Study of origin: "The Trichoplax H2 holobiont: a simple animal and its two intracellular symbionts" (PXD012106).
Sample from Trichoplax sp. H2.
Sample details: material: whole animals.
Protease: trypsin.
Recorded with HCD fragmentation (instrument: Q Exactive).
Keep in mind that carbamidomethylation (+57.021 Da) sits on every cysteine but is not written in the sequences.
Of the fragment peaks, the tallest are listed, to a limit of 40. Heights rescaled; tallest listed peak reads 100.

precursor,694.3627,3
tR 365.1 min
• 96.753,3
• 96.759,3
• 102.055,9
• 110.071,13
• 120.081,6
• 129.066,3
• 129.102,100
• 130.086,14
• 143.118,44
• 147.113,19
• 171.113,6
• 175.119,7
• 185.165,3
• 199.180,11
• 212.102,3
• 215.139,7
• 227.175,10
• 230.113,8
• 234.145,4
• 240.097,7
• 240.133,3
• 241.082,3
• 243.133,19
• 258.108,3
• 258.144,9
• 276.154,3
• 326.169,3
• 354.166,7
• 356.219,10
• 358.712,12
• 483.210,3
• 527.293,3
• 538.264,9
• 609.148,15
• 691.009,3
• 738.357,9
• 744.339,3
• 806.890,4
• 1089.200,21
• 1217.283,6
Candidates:
* LLELHGEGVASSGDAGSAVRR, probability 0.90
Elemental formula: C86H145N29O31
Bond coverage: 6 of 20
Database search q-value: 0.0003
Source protein: Small ribosomal subunit protein eS1 (TRIADDRAFT_36460, B3S6Y0)
Stretches of unproven order: G6-D14, A15-R20
Assignments: 175.12 y1 | 358.71 y7^2 | 738.36 y16^2 | 806.89 y17^2 | 227.18 b2 | 356.22 b3 | 199.18 a2 | 102.06 Imm-E | 110.07 Imm-H